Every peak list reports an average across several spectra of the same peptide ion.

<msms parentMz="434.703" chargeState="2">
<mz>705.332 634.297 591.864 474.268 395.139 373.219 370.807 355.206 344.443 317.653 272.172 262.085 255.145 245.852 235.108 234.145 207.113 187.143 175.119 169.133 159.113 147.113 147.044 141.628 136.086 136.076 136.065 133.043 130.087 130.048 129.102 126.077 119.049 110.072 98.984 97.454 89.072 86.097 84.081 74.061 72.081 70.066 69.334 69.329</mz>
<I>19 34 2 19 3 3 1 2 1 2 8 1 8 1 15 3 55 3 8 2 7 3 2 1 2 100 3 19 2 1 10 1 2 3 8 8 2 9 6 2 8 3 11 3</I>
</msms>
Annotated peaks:
175.119  y(1) +R
272.172  y(2) +P
373.219  y(3) +T
474.268  y(4) +T
634.297  y(5) +C[Carbamidomethyl]
317.653  y(5)^2+
705.332  y(6) +A
235.108  b(2) +YA
395.139  b(3) +C[Carbamidomethyl]
255.145  y(2)-NH3
355.206  y(3)-H2O
207.113  a(2)
262.085  int. C[Carbamidomethyl]T
70.066  imm(P)
74.061  imm(T)
133.043  imm(C(cam))
136.076  imm(Y)
Assignment: YAC[Carbamidomethyl]TTPR
ID confidence: 0.99
Protein match: Succinate--CoA ligase [ADP-forming] subunit beta (sucC, P0A836); Residues: 23-29; Protein's organism: Escherichia coli; Order not fixed by the main ion series: none

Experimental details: Biological source: Escherichia coli. The spectra were recorded with HCD fragmentation.